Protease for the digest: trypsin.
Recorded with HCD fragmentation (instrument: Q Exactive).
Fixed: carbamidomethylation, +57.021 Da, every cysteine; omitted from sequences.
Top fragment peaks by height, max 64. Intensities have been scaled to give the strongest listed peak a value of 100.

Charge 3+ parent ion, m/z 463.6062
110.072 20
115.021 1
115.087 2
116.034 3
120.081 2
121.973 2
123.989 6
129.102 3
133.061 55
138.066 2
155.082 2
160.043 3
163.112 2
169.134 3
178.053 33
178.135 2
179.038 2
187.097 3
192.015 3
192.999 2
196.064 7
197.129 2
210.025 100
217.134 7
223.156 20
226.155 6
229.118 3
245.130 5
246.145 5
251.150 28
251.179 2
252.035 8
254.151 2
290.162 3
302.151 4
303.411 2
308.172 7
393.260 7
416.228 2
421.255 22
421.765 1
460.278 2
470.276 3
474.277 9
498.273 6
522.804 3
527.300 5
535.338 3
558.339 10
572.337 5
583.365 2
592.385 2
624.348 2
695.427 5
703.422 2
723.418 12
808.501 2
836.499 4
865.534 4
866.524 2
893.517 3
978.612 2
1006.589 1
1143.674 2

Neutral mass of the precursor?
Take the m/z, subtract 1.00728, multiply what remains by 3, and you get 1387.797 Da.

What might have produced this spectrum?
#1 HLGIPKPFGPVIN (firm)

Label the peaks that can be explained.
133.06 = y1, 246.15 = y2, 251.15 = b2, 308.17 = b3, 421.26 = b4, 474.28 = b9 2+, 522.80 = b10 2+, 1143.67 = b11, 572.34 = b11 2+, 116.03 = y1-NH3, 229.12 = y2-NH3, 290.16 = b3-H2O, 223.16 = a2, 393.26 = a4, 254.15 = GPV internal, 302.15 = PFG internal, 470.28 = PKPF internal, 498.27 = PFGPV internal, 527.30 = PKPFG internal, 624.35 = PKPFGP internal, 110.07 = Imm-H, 120.08 = Imm-F

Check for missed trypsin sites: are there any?
Zero.

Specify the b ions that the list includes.
b2, b3, b4, b9, b10 and b11.

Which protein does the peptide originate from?
Protein-arginine deiminase type-4 (PADI4, Q9UM07), residues 595 to 607.

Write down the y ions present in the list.
y1 and y2.